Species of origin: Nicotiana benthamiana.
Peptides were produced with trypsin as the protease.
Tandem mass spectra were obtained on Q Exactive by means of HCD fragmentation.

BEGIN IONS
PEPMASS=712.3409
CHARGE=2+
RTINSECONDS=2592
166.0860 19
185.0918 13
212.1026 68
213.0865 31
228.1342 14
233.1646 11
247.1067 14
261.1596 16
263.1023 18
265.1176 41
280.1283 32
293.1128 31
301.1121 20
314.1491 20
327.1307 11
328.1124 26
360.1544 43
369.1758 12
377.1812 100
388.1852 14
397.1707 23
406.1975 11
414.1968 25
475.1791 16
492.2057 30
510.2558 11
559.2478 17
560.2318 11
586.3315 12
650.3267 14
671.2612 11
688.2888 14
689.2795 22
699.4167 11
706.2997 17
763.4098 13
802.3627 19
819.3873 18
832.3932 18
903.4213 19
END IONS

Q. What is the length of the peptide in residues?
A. Peptide length = 12 residues.

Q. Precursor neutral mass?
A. 1422.667 Da, which is the difference m/z − 1.00728 multiplied by 2.

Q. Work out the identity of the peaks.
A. y1 +F at 166.0860; y2 +N at 280.1283; y3 +P at 377.1812; y4 +D at 492.2057; b2 +EY at 293.1128; b3 +L at 406.1975; b6 +NGE at 706.2997; b7 +L at 819.3873; y2-NH3 at 263.1023; y3-NH3 at 360.1544; y4-NH3 at 475.1791; b3-H2O at 388.1852; b5-H2O at 559.2478; b5-NH3 at 560.2318; b6-H2O at 688.2888; b6-NH3 at 689.2795; b7-NH3 at 802.3627; a2 at 265.1176; int. DP-CO at 185.0918; int. PN at 212.1026; int. DP at 213.0865; int. LN at 228.1342; int. NGE at 301.1121; int. DPN at 327.1307; int. LNGE at 414.1968

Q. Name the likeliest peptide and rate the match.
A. {"EYLNGELIDPNF": "99%"}

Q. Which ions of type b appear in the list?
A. b2, b3, b6 and b7.

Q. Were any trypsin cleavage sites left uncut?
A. Missed sites: 0.